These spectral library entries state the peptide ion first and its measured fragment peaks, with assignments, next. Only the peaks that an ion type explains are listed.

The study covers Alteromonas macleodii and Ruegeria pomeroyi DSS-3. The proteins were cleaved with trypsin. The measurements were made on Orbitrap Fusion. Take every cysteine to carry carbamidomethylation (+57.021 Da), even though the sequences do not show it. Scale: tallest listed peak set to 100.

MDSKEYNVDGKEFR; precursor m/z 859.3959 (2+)
1256.588;56 "y10"
1127.547;75 "y9"
964.483;46 "y8"
850.888;17 "parent-NH3^2"
850.437;26 "y7"
754.306;10 "b6"
751.373;37 "y6"
736.863;38 "y12^2 iso1"
736.364;27 "y12^2"
727.855;9 "y12-NH3^2"
692.844;13 "y11^2"
636.346;78 "y5"
591.242;35 "b5"
573.231;21 "b5-H2O"
462.199;9 "b4"
451.230;13 "y3"
345.177;10 "int SKE"
334.106;11 "b3"
322.187;47 "y2"
247.074;22 "b2"
216.134;48 "int SK"
198.124;13 "int SK-H2O"
175.119;100 "y1"
158.092;10 "y1-NH3"
Confidence: very high, 99%

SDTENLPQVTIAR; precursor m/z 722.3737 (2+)
1140.641;3 "y10"
1011.593;14 "y9"
897.550;9 "y8"
784.466;100 "y7"
767.440;3 "y7-NH3"
687.413;3 "y6"
660.282;6 "b6"
643.259;3 "b6-NH3"
642.270;3 "b6-H2O"
612.346;6 "y11-H2O^2"
559.356;4 "y5"
547.198;4 "b5"
530.175;5 "b5-NH3"
529.187;4 "b5-H2O"
460.288;9 "y4"
458.227;2 "int TENL"
415.145;5 "b4-H2O"
392.737;4 "y7^2"
359.239;3 "y3"
345.140;7 "int TEN"
325.186;4 "int NLP"
304.114;5 "b3"
286.103;7 "b3-H2O"
246.156;4 "y2"
244.093;3 "int EN"
231.097;6 "int TE"
228.133;2 "int NL"
226.118;5 "int PQ"
213.086;3 "int TE-H2O"
203.102;2 "int TE-CO"
203.066;5 "b2"
200.139;3 "int NL-CO"
175.119;7 "y1"
Confidence: very high, 99%

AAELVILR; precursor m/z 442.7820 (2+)
813.519;12 "y7"
742.482;69 "y6"
724.472;15 "y6-H2O"
613.439;89 "y5"
500.355;100 "y4"
401.287;86 "y3"
385.207;7 "b4"
384.261;11 "y3-NH3"
342.202;8 "int ELV"
288.203;37 "y2"
272.124;41 "b3"
271.176;23 "y2-NH3"
243.134;16 "int EL"
215.139;22 "int EL-CO"
213.159;12 "int LV"
201.087;20 "int AE"
185.165;15 "int LV-CO"
175.119;85 "y1"
173.092;15 "int AE-CO"
158.092;13 "y1-NH3"
Confidence: very high, 99%

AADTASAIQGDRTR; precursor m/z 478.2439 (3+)
986.494;8 "y9-NH3"
715.348;32 "y6-NH3"
681.338;22 "y13^2"
645.822;100 "y12^2"
637.320;26 "y12-H2O^2 iso1"
636.819;25 "y12-H2O^2"
588.308;91 "y11^2"
587.291;18 "y5-NH3"
537.786;59 "y10^2"
502.268;76 "y9^2"
458.753;9 "y8^2"
432.266;30 "y3"
423.233;21 "y7^2"
288.118;8 "int ADT"
276.166;9 "y2"
270.108;10 "int ADT-H2O"
258.108;19 "b3"
217.082;21 "int DT"
199.071;10 "int DT-H2O"
189.087;9 "int DT-CO"
175.119;48 "y1"
173.092;7 "int TA"
158.092;9 "y1-NH3"
Confidence: very high, 99%